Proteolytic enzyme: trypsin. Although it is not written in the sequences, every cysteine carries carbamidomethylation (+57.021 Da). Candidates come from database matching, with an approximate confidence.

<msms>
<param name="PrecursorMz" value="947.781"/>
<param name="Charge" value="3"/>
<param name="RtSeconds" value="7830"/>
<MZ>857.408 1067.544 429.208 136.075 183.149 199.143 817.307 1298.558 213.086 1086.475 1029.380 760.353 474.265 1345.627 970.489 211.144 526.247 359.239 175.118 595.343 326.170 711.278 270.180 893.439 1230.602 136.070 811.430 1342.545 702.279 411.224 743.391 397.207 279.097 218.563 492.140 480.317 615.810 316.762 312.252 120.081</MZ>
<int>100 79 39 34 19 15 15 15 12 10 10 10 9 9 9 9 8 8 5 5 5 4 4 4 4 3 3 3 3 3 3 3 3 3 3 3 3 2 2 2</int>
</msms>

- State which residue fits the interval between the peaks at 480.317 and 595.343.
  Gap 115.026: aspartate (D), residue mass 115.027.

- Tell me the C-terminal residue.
  R, arginine.

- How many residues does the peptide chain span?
  It contains 26 residues.

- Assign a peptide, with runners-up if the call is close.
  VVAPLDTN(deam)CDPDVVDYPIPGNDDAIR
Confidence: 0.95

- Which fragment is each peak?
  - y8, 857.408
- y10, 1067.544
- y8(2+), 429.208
- Imm-Y, 136.075
- internal PL-28, 183.149
- b2, 199.143
- b12, 1298.558
- internal DP, 213.086
- b10, 1086.475
- y7, 760.353
- y4, 474.265
- y12, 1345.627
- y9, 970.489
- internal PL, 211.144
- internal PDVVD, 526.247
- y3, 359.239
- y1, 175.118
- b6, 595.343
- internal PLD, 326.170
- b3, 270.180
- y11, 1230.602
- internal PDVV, 411.224
- internal APLD, 397.207
- internal DY, 279.097
- internal DTN(deam)C, 492.140
- b5, 480.317
- y11(2+), 615.810

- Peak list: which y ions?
  y1, y3, y4, y7, y8, y9, y10, y11 and y12.